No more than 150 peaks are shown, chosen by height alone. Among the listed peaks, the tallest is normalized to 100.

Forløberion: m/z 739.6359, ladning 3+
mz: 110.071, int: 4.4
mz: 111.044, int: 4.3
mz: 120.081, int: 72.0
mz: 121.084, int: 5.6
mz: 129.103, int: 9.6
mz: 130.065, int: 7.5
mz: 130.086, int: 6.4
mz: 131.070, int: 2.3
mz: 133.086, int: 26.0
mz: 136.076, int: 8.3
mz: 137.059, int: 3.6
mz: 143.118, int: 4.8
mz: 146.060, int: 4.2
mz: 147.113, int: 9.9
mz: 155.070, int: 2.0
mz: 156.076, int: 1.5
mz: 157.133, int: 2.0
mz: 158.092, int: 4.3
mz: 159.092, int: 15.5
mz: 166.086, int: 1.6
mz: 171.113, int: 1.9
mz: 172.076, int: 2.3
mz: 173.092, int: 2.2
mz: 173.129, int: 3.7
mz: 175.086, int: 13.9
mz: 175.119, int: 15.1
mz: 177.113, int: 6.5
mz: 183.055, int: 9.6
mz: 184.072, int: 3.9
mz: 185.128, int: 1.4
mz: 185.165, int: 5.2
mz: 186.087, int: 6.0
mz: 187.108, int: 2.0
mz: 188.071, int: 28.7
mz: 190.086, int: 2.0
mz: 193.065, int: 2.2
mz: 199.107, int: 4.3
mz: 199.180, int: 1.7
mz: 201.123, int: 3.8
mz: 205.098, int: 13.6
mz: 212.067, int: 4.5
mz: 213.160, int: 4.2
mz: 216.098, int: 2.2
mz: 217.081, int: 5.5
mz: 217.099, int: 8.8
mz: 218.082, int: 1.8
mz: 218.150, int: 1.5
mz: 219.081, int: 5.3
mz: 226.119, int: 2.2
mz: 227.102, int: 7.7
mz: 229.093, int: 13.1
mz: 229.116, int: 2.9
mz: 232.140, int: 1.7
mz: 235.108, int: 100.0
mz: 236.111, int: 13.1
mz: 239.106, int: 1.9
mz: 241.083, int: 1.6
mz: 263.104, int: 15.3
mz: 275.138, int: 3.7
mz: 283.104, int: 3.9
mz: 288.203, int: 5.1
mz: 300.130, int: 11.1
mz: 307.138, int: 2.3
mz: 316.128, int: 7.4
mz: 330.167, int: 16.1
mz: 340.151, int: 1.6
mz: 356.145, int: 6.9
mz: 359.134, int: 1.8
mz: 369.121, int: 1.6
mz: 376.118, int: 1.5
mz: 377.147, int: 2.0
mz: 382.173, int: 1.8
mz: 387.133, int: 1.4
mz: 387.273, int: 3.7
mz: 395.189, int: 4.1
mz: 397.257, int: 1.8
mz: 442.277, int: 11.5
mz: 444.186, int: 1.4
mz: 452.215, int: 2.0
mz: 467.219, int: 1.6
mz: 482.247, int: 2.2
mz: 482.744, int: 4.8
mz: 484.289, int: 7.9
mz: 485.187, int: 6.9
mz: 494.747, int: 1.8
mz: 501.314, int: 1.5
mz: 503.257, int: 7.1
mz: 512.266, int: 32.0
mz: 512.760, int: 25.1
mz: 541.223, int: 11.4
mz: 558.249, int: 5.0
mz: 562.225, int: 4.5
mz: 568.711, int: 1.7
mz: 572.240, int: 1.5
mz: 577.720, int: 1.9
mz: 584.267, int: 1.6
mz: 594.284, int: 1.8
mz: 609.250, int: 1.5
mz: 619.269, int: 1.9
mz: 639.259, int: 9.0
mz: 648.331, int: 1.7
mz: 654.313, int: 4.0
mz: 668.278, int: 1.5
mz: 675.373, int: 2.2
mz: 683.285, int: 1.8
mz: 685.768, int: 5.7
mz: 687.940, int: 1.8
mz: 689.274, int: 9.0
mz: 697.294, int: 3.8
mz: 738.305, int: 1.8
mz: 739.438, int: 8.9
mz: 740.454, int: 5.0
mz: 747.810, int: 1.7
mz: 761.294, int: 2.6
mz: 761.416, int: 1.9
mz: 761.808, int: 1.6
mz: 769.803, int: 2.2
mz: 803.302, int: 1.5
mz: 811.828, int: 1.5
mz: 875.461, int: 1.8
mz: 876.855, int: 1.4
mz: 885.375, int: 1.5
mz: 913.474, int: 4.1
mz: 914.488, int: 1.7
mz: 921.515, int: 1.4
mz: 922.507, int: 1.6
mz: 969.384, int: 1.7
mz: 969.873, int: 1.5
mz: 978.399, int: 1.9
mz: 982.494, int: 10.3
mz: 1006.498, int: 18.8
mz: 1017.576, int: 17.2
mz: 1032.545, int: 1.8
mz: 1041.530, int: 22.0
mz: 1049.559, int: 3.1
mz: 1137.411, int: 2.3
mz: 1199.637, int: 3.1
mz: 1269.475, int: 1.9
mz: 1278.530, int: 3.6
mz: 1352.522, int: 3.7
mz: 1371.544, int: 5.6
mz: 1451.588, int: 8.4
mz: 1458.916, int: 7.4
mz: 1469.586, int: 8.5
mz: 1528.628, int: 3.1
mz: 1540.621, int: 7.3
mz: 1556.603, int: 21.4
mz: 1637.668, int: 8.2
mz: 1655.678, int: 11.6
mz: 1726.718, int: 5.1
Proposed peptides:
- DFNNAVSTVDQGLEPEEEW + a calcium ion in place of two protons (+37.947 Da) (site open) [low]
Precursor neutral mass: 2215.886 Da
Ions assigned: 205.098 -> y1, 689.274 -> y5, 1269.475 -> y10, 1469.586 -> y12, 1556.603 -> y13, 1655.678 -> y14, 1726.718 -> y15, 263.104 -> b2, 377.147 -> b3, 562.225 -> b5, 1528.628 -> b14, 316.128 -> y2-18, 1137.411 -> y9-17, 1637.668 -> y14-18, 359.134 -> b3-18, 235.108 -> a2, 300.130 -> internal-NNA, 356.145 -> internal-PEE, 485.187 -> internal-PEEE, 120.081 -> Imm-F, 159.092 -> Imm-W, 121.084 -> Imm-F iso1, 236.111 -> a2 iso1

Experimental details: The study covers Spodoptera frugiperda and Trichoplusia ni. Conditions of this sample: strain: Sf21; material: cells; extract: tryptic peptides, high pH reversed-phase prefractionated; method: MaxQuant Andromeda peak list, HCD FTMS. Enzyme used for proteolysis: trypsin. Fragments with a clear isotope pattern were recalculated as singly charged ions.